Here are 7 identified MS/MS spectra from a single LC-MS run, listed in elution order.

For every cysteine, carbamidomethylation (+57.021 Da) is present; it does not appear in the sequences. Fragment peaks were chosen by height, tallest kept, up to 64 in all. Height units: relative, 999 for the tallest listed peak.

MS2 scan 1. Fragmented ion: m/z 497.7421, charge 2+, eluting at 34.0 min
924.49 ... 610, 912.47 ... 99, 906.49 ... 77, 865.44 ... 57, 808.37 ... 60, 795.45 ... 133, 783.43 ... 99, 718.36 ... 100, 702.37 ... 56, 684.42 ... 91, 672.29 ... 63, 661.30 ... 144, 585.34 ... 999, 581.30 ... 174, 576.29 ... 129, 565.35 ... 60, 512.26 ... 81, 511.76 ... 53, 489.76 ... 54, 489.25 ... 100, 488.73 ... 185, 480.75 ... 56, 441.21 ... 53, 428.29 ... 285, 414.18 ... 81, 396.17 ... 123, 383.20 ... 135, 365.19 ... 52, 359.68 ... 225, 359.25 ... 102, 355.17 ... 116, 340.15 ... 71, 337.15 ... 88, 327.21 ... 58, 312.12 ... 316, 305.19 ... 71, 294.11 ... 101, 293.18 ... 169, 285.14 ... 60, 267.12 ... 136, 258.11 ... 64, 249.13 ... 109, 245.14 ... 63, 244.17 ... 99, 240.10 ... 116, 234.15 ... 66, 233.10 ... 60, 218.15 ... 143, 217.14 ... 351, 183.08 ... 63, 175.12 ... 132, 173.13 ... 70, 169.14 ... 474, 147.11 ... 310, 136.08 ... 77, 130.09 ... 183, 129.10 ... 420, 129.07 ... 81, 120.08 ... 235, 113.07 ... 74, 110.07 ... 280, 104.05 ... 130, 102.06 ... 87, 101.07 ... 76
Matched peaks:
| m/z | ion |
|---|---|
| 147.11 | y1 |
| 234.15 | y2 |
| 305.19 | y3 |
| 581.30 | y5 |
| 718.36 | y6 |
| 359.68 | y6++ |
| 865.44 | y7 |
| 414.18 | b3 |
| 129.10 | y1-H2O |
| 130.09 | y1-NH3 |
| 396.17 | b3-H2O |
| 672.29 | b5-H2O |
| 102.06 | a1 |
| 249.13 | a2 |
| 488.73 | precursor-H2O++ |
| 110.07 | immonium H |
| 120.08 | immonium F |
Possible peptides:
- EFHFEASK: 99%
Matched intensity: 29%
Measured neutral mass: 993.470 Da

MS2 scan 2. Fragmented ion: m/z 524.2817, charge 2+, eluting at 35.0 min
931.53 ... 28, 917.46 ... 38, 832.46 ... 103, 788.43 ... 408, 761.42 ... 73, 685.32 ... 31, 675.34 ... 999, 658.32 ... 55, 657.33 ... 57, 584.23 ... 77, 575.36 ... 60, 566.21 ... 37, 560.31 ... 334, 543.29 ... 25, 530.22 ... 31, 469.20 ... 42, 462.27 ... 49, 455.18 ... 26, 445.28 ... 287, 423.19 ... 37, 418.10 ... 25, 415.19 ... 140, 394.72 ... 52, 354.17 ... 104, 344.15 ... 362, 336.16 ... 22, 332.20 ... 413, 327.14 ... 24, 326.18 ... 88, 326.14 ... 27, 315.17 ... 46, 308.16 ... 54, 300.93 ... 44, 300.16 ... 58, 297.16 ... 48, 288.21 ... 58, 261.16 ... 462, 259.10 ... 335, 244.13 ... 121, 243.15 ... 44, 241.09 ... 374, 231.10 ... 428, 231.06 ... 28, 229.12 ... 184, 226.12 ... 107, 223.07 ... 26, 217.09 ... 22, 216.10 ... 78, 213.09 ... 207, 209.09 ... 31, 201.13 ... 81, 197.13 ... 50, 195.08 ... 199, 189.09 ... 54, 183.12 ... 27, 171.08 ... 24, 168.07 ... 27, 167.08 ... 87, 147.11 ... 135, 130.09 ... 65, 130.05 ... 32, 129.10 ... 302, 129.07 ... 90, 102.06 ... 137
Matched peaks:
| m/z | ion |
|---|---|
| 462.27 | y4 |
| 575.36 | y5 |
| 761.42 | y7 |
| 832.46 | y8 |
| 216.10 | b2 |
| 327.14 | b4-NH3 |
| 455.18 | b5-H2O |
| 102.06 | immonium E |
Possible peptides:
- TNAGEISLSR: 90%
Matched intensity: 7%
Measured neutral mass: 1046.549 Da
Another precursor seems to contribute: EEIDDLANK/2 at m/z 523.76, with y1 147.11, b2 259.10, y2 261.16, y3 332.20, y4 445.28, y5 560.31, y6 675.34, y7 788.43

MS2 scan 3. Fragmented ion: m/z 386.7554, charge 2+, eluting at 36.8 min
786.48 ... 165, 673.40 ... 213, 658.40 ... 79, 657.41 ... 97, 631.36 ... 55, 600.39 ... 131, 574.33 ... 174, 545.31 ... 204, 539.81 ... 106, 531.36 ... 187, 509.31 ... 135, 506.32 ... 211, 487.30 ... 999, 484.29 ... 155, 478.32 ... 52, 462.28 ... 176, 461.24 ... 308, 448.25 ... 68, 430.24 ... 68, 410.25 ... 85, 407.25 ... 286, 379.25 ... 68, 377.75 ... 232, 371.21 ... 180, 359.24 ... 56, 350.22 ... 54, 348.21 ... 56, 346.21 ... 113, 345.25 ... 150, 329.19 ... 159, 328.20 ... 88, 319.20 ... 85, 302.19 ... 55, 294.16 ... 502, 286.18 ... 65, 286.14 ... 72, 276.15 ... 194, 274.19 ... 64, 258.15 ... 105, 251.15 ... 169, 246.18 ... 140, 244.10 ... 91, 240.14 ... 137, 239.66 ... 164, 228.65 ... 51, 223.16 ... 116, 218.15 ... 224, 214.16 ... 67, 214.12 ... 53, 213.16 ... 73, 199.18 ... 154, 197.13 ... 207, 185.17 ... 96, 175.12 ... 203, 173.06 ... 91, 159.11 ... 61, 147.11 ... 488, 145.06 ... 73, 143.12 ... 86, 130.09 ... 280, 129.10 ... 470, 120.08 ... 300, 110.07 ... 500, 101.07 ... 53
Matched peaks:
| m/z | ion |
|---|---|
| 147.11 | y1 |
| 246.18 | y2 |
| 345.25 | y3 |
| 531.36 | y5 |
| 329.19 | b3 |
| 129.10 | y1-H2O |
| 130.09 | y1-NH3 |
| 410.25 | b4-H2O |
| 509.31 | b5-H2O |
| 101.07 | a1 |
| 214.16 | a2 |
| 377.75 | precursor-H2O++ |
Possible peptides:
- QLSVVVK: 98%
Matched intensity: 23%
Measured neutral mass: 771.496 Da

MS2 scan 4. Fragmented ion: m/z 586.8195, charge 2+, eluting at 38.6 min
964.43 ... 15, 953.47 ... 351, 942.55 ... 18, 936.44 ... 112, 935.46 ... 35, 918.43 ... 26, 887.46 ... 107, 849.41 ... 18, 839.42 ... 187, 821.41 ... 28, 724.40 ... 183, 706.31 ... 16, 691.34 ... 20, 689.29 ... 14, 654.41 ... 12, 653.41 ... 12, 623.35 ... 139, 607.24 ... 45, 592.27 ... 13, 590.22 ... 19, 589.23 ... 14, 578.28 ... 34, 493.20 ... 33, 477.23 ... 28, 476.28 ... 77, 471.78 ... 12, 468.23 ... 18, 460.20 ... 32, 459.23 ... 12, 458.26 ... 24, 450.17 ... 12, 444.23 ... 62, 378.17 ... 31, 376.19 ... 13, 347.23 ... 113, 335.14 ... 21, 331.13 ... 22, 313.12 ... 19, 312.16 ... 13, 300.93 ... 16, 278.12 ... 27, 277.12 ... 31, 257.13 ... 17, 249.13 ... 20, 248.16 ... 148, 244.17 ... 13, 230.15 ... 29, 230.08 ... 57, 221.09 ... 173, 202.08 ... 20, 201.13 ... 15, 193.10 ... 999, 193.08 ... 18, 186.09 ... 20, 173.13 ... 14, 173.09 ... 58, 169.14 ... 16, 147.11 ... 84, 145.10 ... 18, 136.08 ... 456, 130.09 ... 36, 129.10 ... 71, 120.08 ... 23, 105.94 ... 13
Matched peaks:
| m/z | ion |
|---|---|
| 147.11 | y1 |
| 691.34 | y6 |
| 887.46 | y8 |
| 444.23 | y8++ |
| 173.09 | b2 |
| 129.10 | y1-H2O |
| 130.09 | y1-NH3 |
| 459.23 | y4-H2O |
| 145.10 | a2 |
Possible peptides:
- TAIPVDVNTDK: 85%
Matched intensity: 11%
Measured neutral mass: 1171.624 Da

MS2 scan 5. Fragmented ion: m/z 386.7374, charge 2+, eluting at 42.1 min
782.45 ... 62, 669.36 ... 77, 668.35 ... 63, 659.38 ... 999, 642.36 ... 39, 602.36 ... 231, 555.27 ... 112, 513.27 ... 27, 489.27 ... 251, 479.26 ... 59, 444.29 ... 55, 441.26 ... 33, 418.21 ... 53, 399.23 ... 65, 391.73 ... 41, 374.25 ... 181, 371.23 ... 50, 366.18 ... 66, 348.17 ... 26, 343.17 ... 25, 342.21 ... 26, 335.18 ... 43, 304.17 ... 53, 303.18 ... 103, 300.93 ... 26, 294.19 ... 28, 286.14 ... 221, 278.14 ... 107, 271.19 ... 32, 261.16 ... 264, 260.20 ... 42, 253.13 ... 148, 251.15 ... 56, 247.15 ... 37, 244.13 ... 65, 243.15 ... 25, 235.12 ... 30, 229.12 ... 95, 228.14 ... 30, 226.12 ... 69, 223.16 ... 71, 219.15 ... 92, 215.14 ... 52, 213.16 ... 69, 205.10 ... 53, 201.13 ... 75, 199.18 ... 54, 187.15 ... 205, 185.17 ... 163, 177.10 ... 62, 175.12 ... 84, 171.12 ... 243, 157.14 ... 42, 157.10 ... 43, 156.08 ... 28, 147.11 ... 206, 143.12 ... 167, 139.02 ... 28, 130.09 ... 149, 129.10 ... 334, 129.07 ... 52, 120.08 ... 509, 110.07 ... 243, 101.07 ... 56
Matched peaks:
| m/z | ion |
|---|---|
| 147.11 | y1 |
| 261.16 | y2 |
| 374.25 | y3 |
| 489.27 | y4 |
| 602.36 | y5 |
| 659.38 | y6 |
| 171.12 | b2 |
| 399.23 | b4 |
| 129.10 | y1-H2O |
| 130.09 | y1-NH3 |
| 243.15 | y2-H2O |
| 244.13 | y2-NH3 |
| 143.12 | a2 |
| 371.23 | a4 |
| 286.14 | GLD internal |
| 342.21 | LDL internal |
| 343.17 | DLN internal |
Possible peptides:
- LGLDLNK: 98%
Matched intensity: 49%
Measured neutral mass: 771.460 Da

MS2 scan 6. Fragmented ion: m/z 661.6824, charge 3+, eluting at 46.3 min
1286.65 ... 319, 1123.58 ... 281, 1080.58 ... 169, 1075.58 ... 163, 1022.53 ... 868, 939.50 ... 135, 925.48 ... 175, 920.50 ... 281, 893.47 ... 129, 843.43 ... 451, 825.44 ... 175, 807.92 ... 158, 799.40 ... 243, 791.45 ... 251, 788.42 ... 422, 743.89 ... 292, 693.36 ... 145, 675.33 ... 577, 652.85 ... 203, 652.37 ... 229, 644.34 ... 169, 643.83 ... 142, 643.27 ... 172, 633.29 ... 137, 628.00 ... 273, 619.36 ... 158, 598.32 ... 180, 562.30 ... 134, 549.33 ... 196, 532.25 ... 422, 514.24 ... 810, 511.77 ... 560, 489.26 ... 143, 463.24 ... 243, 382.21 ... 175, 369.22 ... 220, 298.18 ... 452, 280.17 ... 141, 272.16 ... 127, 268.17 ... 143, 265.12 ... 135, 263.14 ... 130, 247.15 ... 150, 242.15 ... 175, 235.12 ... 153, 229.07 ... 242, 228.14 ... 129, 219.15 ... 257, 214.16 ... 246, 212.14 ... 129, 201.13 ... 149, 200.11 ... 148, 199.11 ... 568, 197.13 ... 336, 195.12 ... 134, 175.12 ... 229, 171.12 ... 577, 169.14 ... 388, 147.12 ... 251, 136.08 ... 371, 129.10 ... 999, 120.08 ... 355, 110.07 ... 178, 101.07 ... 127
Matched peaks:
| m/z | ion |
|---|---|
| 175.12 | y1 |
| 489.26 | y3 |
| 675.33 | y5 |
| 788.42 | y6 |
| 925.48 | y7 |
| 463.24 | y7++ |
| 1022.53 | y8 |
| 511.77 | y8++ |
| 1123.58 | y9 |
| 562.30 | y9++ |
| 1286.65 | y10 |
| 643.83 | y10++ |
| 693.36 | y11++ |
| 743.89 | y12++ |
| 807.92 | y13++ |
| 843.43 | y14++ |
| 628.00 | y16+++ |
| 199.11 | b2 |
| 298.18 | b3 |
| 799.40 | y13-NH3++ |
| 280.17 | b3-H2O |
| 171.12 | a2 |
| 169.14 | PV-CO internal |
| 197.13 | PV internal |
| 200.11 | AQ internal |
| 201.13 | TV internal |
| 235.12 | PH internal |
| 263.14 | VY internal |
| 265.12 | YT internal |
| 268.17 | PVA internal |
| 101.07 | immonium Q |
| 110.07 | immonium H |
| 136.08 | immonium Y |
| 644.34 | y10++ isotope |
Possible peptides:
- TPVAQTVYTPHLGEWQR: 99%
Matched intensity: 57%
Measured neutral mass: 1982.025 Da

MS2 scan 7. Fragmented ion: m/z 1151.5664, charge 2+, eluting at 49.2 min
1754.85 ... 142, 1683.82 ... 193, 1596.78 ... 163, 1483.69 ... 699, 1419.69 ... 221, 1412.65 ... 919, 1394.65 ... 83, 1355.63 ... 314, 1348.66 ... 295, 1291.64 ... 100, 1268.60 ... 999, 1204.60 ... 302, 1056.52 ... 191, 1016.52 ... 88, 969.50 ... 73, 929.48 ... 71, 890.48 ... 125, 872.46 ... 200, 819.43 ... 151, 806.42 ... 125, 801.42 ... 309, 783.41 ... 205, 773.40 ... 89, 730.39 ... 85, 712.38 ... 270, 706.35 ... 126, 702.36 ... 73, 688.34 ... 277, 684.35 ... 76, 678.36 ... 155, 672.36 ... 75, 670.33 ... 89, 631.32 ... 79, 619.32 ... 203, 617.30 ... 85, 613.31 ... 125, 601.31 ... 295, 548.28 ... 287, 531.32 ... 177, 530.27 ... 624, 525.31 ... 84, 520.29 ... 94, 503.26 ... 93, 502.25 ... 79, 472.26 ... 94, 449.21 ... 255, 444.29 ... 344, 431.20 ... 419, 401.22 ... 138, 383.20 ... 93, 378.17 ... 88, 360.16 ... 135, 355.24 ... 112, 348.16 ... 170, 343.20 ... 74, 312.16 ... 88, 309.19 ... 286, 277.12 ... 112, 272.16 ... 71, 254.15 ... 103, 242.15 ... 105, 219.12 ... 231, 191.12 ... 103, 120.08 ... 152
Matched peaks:
| m/z | ion |
|---|---|
| 444.29 | y4 |
| 531.32 | y5 |
| 678.36 | y6 |
| 806.42 | y7 |
| 1056.52 | y9 |
| 1268.60 | y11 |
| 1355.63 | y12 |
| 1412.65 | y13 |
| 1483.69 | y14 |
| 1596.78 | y15 |
| 1683.82 | y16 |
| 1754.85 | y17 |
| 219.12 | b2 |
| 348.16 | b3 |
| 449.21 | b4 |
| 548.28 | b5 |
| 619.32 | b6 |
| 706.35 | b7 |
| 819.43 | b8 |
| 890.48 | b9 |
| 1204.60 | y11-CH4SO |
| 1291.64 | y12-CH4SO |
| 1348.66 | y13-CH4SO |
| 1394.65 | y13-H2O |
| 1419.69 | y14-CH4SO |
| 431.20 | b4-H2O |
| 530.27 | b5-H2O |
| 601.31 | b6-H2O |
| 688.34 | b7-H2O |
| 801.42 | b8-H2O |
| 872.46 | b9-H2O |
| 929.48 | b10-H2O |
| 1016.52 | b11-H2O |
| 191.12 | a2 |
| 242.15 | LAG internal |
| 254.15 | TVA-H2O internal |
| 272.16 | TVA internal |
| 277.12 | FE internal |
| 343.20 | ASLA internal |
| 360.16 | FET-H2O internal |
| 378.17 | FET internal |
| 120.08 | immonium F |
Possible peptides:
- AFETVASLAGSPDSYQM(ox)SPTVK: 99%
Matched intensity: 80%
Measured neutral mass: 2301.118 Da

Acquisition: Conditions of this sample: material: bacterial cells; medium: meat simulation medium; time: exponential growth phase. Enzyme: trypsin. The mass spectrometer used was Q Exactive HF-X, with HCD as the fragmentation method.